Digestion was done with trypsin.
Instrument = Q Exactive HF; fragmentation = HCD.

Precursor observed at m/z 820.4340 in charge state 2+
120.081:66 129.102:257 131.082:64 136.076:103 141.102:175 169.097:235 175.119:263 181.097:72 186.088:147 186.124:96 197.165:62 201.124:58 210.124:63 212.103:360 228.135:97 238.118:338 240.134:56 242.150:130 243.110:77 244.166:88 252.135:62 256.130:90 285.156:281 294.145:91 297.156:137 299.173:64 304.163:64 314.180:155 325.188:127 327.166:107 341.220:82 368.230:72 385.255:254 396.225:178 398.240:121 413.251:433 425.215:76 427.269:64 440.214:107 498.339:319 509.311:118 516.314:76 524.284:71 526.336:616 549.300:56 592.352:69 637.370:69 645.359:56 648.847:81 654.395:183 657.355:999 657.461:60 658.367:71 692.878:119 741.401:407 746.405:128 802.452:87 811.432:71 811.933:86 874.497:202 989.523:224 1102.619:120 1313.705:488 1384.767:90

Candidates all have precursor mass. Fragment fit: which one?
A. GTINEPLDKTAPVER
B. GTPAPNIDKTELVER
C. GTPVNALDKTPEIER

B.

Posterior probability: 99%
Peaks accounted for: 131.082 is a2; 141.102 is internal PA-CO; 169.097 is internal PA; 175.119 is y1; 212.103 is internal PN; 228.135 is a3; 238.118 is b3-H2O; 256.130 is b3; 299.173 is a4; 304.163 is y2; 325.188 is internal PNI; 327.166 is b4; 396.225 is internal APNI; 440.214 is internal PNID; 516.314 is y4; 645.359 is y5; 648.847 is y11-NH3^2; 657.355 is y11^2; 692.878 is y12^2; 741.401 is y13^2; 746.405 is y6; 811.432 is parent-H2O^2; 811.933 is parent-NH3^2; 874.497 is y7; 989.523 is y8; 1102.619 is y9; 1313.705 is y11; 1384.767 is y12